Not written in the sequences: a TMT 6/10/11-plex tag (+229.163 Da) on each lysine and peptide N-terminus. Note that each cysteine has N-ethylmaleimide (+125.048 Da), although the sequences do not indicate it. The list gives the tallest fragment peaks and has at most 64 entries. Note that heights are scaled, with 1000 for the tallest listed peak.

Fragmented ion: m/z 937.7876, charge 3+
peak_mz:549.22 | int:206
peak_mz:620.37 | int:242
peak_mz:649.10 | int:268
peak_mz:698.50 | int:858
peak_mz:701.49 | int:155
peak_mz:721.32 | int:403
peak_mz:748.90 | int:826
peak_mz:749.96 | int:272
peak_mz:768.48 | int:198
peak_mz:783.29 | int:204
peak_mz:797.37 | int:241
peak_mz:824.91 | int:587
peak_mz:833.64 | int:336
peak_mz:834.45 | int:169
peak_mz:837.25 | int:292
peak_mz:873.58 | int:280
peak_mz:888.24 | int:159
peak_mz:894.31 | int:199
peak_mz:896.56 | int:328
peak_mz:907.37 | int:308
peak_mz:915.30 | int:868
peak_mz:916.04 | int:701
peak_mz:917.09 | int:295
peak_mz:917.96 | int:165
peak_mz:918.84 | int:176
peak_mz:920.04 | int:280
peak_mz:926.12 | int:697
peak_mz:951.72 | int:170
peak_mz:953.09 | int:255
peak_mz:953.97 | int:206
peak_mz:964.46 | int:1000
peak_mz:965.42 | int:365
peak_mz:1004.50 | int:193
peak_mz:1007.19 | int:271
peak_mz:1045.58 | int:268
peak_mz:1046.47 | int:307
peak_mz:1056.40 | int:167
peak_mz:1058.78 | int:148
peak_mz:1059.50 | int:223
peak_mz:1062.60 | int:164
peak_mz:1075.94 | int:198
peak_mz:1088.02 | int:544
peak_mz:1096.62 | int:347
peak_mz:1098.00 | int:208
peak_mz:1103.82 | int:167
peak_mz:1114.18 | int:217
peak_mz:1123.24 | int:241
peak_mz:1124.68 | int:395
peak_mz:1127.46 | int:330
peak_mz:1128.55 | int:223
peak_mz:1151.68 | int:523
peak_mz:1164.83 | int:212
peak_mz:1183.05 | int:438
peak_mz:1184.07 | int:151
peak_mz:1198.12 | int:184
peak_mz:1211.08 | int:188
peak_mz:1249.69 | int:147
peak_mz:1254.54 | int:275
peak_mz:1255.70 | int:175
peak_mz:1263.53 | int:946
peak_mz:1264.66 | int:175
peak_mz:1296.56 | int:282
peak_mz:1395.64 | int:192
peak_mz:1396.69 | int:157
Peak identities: [(549.22, "y(4)"), (620.37, "y(5) +A"), (721.32, "y(6) +T"), (907.37, "y(7) +W"), (964.46, "y(8) +G"), (1127.46, "y(9) +Y"), (1296.56, "b(8)"), (1395.64, "b(9) +V"), (748.90, "b(10)^2+ +T"), (953.09, "b(14)^2+"), (1046.47, "b(15)^2+ +W"), (1096.62, "b(16)^2+ +T"), (1254.54, "b(19)^2+ +ANM"), (920.04, "y(15)-H2O^2+"), (1123.24, "b(17)-H2O^2+"), (965.42, "y(8) iso1"), (1128.55, "y(9) iso1"), (1396.69, "b(9) iso1")]
Plausible peptides:
1. LVTSPCCIVTSTYGWTANMER - 0.90
PTMs: only the fixed ones
Elemental formula: C120[13C]4H192N29[15N]O38S3
Matched intensity: 31%
Bond coverage: 10 of 20
Species: Mus musculus
Order not shown by the fragments: L1-I8, S11-T12, N18-M19, E20-R21

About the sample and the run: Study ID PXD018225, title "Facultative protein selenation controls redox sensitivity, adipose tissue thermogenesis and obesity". Sample organism: Mus musculus. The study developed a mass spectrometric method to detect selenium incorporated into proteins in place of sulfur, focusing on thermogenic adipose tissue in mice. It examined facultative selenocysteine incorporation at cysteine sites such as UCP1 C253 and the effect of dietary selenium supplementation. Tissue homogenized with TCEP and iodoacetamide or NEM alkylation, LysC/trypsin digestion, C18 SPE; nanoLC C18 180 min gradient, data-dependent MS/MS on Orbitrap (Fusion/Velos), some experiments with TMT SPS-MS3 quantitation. Peptides were produced with trypsin as the protease. The spectra come from LTQ Orbitrap Velos, and fragmentation was by CID. Fragment masses are of low resolution, good to about 0.5 m/z.